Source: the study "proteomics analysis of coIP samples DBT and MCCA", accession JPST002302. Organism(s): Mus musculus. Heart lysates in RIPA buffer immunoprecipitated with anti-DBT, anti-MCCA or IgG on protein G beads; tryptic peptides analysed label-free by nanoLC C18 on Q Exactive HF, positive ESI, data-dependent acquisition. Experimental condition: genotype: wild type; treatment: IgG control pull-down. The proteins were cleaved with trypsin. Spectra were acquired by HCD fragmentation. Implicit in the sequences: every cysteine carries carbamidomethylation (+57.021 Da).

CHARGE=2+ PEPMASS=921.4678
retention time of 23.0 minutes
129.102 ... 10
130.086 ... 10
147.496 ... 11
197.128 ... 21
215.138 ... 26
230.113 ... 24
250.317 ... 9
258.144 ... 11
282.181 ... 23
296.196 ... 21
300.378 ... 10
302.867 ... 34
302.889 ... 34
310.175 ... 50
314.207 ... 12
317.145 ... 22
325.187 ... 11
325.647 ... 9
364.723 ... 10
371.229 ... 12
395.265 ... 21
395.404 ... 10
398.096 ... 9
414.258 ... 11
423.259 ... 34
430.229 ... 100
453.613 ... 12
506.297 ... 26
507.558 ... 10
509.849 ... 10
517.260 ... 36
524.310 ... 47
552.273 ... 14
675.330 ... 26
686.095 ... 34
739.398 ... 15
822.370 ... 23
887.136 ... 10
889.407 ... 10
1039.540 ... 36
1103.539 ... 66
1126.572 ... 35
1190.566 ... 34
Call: D(-h2o)IVLTQSPAIM(ox)SASPGEK [very likely]
Formula: C79H132N20O28S | Monoisotopic mass: 1840.9241 Da | Bond coverage: 9 of 17 | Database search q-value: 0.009 | Residues whose order the peaks leave open: D1-V3, P8-I10, S12-A13, P15-K18
Ions assigned: 129.102 -> y1-H2O | 130.086 -> y1-NH3 | 197.128 -> internal LT-H2O | 215.138 -> internal LT | 230.113 -> internal TQ | 258.144 -> y2-H2O | 282.181 -> a3 | 296.196 -> internal VLT-H2O | 310.175 -> b3 | 314.207 -> internal VLT | 317.145 -> internal TQS | 395.265 -> a4 | 423.259 -> b4 | 430.229 -> y4 | 506.297 -> b5-H2O | 517.260 -> y5 | 524.310 -> b5 | 552.273 -> y11^2+ | 675.330 -> y7 | 739.398 -> b7 | 822.370 -> y8 | 1039.540 -> y11-CH4SO | 1103.539 -> y11 | 1126.572 -> y12-CH4SO | 1190.566 -> y12